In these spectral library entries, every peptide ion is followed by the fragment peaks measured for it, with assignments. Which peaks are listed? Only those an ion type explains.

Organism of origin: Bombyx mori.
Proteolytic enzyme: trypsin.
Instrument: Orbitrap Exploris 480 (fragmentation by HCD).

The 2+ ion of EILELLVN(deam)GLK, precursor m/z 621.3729
129.102 7 y1-H2O+
130.086 3 y1-NH3+
147.113 10 y1+
199.181 5 IL-CO internal
215.140 100 a2+
225.124 9 b2-H2O+
227.176 5 IL internal
243.134 65 b2+
260.198 4 y2+
317.220 22 y3+
338.208 16 b3-H2O+
356.219 20 b3+
414.236 4 y4-H2O+
432.246 58 y4+
467.251 8 b4-H2O+
469.303 4 ILEL internal
485.261 4 b4+
531.315 30 y5+
644.400 31 y6+
757.485 35 y7+
868.517 8 y8-H2O+
886.526 25 y8+
999.611 27 y9+
Confidence: confident, 99%

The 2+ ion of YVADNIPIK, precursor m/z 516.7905
129.103 20 y1-H2O+
130.087 10 y1-NH3+
136.076 100 imm Y
143.118 7 VA-CO internal
147.113 20 y1+
171.113 4 VA internal
183.149 11 IP-CO internal
211.145 9 IP internal
235.145 49 a2+
260.198 5 y2+
263.140 6 b2+
301.115 12 ADN internal
357.251 42 y3+
414.199 3 ADNI internal
584.381 3 y5+
699.407 4 y6+
770.443 24 y7+
869.516 4 y8+
Confidence: confident, 99%